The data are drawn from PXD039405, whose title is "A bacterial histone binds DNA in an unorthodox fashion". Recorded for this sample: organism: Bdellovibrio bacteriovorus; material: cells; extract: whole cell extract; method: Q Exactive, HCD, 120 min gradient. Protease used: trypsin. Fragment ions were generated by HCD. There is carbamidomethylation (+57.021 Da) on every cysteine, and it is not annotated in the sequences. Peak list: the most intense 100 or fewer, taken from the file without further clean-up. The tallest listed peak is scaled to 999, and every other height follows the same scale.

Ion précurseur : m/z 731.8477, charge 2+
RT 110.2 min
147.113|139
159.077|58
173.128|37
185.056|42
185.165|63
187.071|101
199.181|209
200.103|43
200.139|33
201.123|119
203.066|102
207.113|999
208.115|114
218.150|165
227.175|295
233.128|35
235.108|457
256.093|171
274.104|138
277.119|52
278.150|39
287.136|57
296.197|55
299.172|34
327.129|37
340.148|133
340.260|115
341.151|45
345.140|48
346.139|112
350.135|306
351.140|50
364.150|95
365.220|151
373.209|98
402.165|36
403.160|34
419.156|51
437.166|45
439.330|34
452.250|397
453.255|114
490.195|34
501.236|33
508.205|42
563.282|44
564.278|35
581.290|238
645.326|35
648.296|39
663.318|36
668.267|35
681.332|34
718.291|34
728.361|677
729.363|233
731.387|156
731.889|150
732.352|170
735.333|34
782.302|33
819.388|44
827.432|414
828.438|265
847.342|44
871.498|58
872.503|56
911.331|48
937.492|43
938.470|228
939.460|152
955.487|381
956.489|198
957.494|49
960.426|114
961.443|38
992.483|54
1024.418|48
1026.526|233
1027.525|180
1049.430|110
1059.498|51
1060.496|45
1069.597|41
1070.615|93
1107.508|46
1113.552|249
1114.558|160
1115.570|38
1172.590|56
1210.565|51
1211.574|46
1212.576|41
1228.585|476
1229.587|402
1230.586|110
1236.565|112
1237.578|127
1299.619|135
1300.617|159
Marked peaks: a2 at 207.113 | y6 at 728.361 | y11 at 1228.585 | b2 at 235.108 | y7 at 827.432 | y11 M+1 at 1229.587 | y4 at 452.250 | y8 at 955.487 | b3 at 350.135 | y7 M+1 at 828.438 | y10 at 1113.552 | y5 at 581.290 | y9 at 1026.526 | y6 M+1 at 729.363 | y8-NH3 at 938.470 | y8 M+1 at 956.489 | y9 M+1 at 1027.525 | int(ADS-H2O) at 256.093 | y2 at 218.150 | y10 M+1 at 1114.558 | y12 M+1 at 1300.617 | y3 at 365.220 | y1 at 147.113 | int(ADS) at 274.104 | y12 at 1299.619 | y2-NH3 at 201.123 | y4 M+1 at 453.255 | a2 M+1 at 208.115 | int(FES-H2O) at 346.139 | y11 M+2 at 1230.586 | int(DS) at 203.066 | int(AD) at 187.071 | int(FES) at 364.150 | int(SA) at 159.077 | int(SAQ) at 287.136 | int(FE) at 277.119 | b4-H2O at 419.156 | y11-H2O at 1210.565 | b3 M+1 at 351.140 | y8 M+2 at 957.494 | int(ADSA) at 345.140 | y11-H2O M+1 at 1211.574 | b4 at 437.166 | y5-H2O at 563.282 | int(AQ) at 200.103 | b5 at 508.205 | int(DS-H2O) at 185.056 | y11-H2O M+2 at 1212.576 | y10 M+2 at 1115.570 | int(DSAQ) at 402.165 | b7 at 735.333 | int(AQV) at 299.172 | b5-H2O at 490.195 | y2-H2O at 200.139
Ranking:
#1 YADSAQVFESFAK (0.99)
Calculated monoisotopic mass: 1461.6776 Da; Mass error: +2.2 ppm; Matched intensity: 73%; Backbone bonds with an ion: 12 of 12; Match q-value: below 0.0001; Taxon: Bdellovibrio bacteriovorus